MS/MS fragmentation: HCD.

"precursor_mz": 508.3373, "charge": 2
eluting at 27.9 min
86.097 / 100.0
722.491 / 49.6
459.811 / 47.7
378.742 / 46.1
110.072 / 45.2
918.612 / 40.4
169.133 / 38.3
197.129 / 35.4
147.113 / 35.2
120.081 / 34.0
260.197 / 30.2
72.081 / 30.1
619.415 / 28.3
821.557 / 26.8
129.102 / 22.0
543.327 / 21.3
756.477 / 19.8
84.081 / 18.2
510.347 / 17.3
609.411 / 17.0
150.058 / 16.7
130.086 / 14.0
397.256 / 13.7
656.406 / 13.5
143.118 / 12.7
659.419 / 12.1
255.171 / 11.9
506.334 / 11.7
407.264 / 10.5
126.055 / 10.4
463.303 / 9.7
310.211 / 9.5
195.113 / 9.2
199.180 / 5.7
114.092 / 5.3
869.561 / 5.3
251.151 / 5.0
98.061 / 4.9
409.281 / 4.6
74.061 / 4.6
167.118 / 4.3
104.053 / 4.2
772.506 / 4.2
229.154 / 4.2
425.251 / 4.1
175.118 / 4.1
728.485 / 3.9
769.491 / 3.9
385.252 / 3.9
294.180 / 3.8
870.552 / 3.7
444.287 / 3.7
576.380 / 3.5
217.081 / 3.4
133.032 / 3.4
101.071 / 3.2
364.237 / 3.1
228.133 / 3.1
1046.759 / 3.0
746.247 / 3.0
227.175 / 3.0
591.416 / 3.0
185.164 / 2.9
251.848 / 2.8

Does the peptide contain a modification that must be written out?
No, none to report.

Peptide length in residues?
9 residues long.

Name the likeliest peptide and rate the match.
PPVLVLHLK
Match confidence: 99%

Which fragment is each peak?
72.081 -> V immonium | 84.081 -> K-NH3 immonium | 86.097 -> L/I immonium | 110.072 -> H immonium | 129.102 -> y1-H2O | 130.086 -> y1-NH3 | 147.113 -> y1 | 167.118 -> a2 | 169.133 -> internal PV-CO | 195.113 -> b2 | 197.129 -> internal PV | 251.151 -> internal LH | 260.197 -> y2 | 294.180 -> b3 | 310.211 -> internal PVL | 364.237 -> internal LHL | 378.742 -> b7++ | 397.256 -> y3 | 407.264 -> b4 | 409.281 -> internal PVLV | 459.811 -> y8++ | 463.303 -> internal LVLH | 506.334 -> b5 | 609.411 -> y5 | 619.415 -> b6 | 722.491 -> y6 | 728.485 -> a7 | 756.477 -> b7 | 821.557 -> y7 | 869.561 -> b8 | 918.612 -> y8

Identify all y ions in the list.
y1, y2, y3, y5, y6, y7 and y8.

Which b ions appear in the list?
b2, b3, b4, b5, b6, b7 and b8.

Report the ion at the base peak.
That's L/I immonium at m/z 86.097, in other words the immonium ion of leucine or isoleucine.

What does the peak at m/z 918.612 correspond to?
m/z 918.612 represents y8, namely the last 8 residues (PVLVLHLK), charge 1+.